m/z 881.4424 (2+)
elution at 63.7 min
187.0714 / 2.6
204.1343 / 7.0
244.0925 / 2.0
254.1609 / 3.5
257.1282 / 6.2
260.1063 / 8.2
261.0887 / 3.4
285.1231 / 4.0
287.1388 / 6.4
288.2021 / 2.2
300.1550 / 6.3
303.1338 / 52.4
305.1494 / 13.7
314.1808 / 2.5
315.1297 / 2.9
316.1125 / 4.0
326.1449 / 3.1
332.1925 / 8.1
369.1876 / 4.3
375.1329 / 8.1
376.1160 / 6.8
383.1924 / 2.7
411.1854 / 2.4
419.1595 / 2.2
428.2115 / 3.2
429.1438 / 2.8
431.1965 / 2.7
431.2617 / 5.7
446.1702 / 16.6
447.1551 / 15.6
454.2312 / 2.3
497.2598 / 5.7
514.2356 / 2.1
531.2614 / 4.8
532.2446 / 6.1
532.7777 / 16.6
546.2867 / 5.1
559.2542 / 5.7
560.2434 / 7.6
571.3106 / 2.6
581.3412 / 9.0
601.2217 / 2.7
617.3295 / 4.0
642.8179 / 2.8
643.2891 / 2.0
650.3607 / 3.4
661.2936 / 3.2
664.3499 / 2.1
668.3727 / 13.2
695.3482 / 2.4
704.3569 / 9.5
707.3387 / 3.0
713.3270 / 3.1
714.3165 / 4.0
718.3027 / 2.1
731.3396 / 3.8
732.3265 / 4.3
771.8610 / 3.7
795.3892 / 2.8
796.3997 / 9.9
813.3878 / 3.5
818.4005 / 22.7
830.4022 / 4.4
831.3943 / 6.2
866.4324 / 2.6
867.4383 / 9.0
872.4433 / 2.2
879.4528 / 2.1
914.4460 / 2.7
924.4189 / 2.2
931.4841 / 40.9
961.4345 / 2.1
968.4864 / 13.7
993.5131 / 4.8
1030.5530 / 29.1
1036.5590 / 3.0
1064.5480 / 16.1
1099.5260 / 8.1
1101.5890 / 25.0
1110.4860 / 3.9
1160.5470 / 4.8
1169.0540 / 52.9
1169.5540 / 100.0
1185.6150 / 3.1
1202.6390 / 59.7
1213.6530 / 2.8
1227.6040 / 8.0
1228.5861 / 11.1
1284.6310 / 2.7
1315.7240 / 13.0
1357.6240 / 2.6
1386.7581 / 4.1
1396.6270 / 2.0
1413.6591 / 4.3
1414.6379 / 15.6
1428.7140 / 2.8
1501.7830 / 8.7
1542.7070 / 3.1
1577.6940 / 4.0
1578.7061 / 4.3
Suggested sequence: MQDAITAVINSADVQGK with an M+1 precursor [likely] or MQ[Deamidated]DAITAVINSADVQGK [unlikely]
A deamidated peptide is hard to tell from a heavier isotope of the unmodified one.
Protein match: Allophycocyanin beta chain (apcB, Q01952)
Protein positions: 1-17
Observed mass: 1760.870 Da (M+1 peak)
Peak annotations, taking the likeliest candidate:
| m/z | ion |
|---|---|
| 204.1343 | y2 |
| 332.1925 | y3 |
| 431.2617 | y4 |
| 546.2867 | y5 |
| 617.3295 | y6 |
| 704.3569 | y7 |
| 818.4005 | y8 |
| 931.4841 | y9 |
| 1030.5530 | y10 |
| 1101.5890 | y11 |
| 1202.6390 | y12 |
| 1315.7240 | y13 |
| 1386.7581 | y14 |
| 1501.7830 | y15 |
| 260.1063 | b2 |
| 375.1329 | b3 |
| 446.1702 | b4 |
| 559.2542 | b5 |
| 731.3396 | b7 |
| 830.4022 | b8 |
| 314.1808 | y3-H2O |
| 1185.6150 | y12-NH3 |
| 429.1438 | b4-NH3 |
| 713.3270 | b7-H2O |
| 714.3165 | b7-NH3 |
| 813.3878 | b8-NH3 |
| 531.2614 | a5 |
| 300.1550 | DAI internal |
| 315.1297 | QDA internal |
| 428.2115 | QDAI internal |

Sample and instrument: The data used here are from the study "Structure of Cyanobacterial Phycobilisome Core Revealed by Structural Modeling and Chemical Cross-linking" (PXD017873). This sample is of Synechocystis sp. PCC 6803 substr. GT-S origin. Experimental condition: treatment: BS3 chemical cross-linking. The protease used was trypsin. The instrument used was Q Exactive HF.